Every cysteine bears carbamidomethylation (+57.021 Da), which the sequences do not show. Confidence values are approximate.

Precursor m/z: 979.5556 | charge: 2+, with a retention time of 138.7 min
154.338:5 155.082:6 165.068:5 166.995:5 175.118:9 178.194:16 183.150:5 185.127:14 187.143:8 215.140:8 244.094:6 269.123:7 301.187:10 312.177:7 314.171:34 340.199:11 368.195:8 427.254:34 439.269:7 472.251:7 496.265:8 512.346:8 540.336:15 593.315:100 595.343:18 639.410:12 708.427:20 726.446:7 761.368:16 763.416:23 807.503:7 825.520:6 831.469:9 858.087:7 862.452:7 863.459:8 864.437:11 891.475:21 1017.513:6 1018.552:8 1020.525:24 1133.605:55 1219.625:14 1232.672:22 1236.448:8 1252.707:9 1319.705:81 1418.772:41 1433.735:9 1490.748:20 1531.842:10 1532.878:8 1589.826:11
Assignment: LAELLVSVLEQGLPPSHR [0.99]
Modified residues: none | Chemical formula: C88H148N24O26 | Protein: Chaperone Ric-8A (RIC8A, Q9NPQ8) | Location: 46-63 | Protein's organism: Homo sapiens | Measured neutral mass: 1957.097 Da | Residues the ladder does not order: L1-A2, P15-S16
Matched peaks:
175.118 y1
185.127 b2
312.177 y2
314.171 b3
427.254 b4
496.265 y4
512.346 a5
540.336 b5
593.315 y5
639.410 b6
708.427 b7-H2O
726.446 b7
763.416 y7
807.503 b8-H2O
825.520 b8
891.475 y8
1020.525 y9
1133.605 y10
1232.672 y11
1252.707 b12
1319.705 y12
1418.772 y13
1531.842 y14

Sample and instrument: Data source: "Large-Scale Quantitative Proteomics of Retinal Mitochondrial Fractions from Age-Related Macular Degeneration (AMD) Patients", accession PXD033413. Source species: Homo sapiens. The sample: material: retinal pigment epithelium, organelle-enriched fraction; clinical group: early AMD (Minnesota Grading System stage 2). Enzyme: trypsin. The peptides were measured on Orbitrap Fusion Lumos.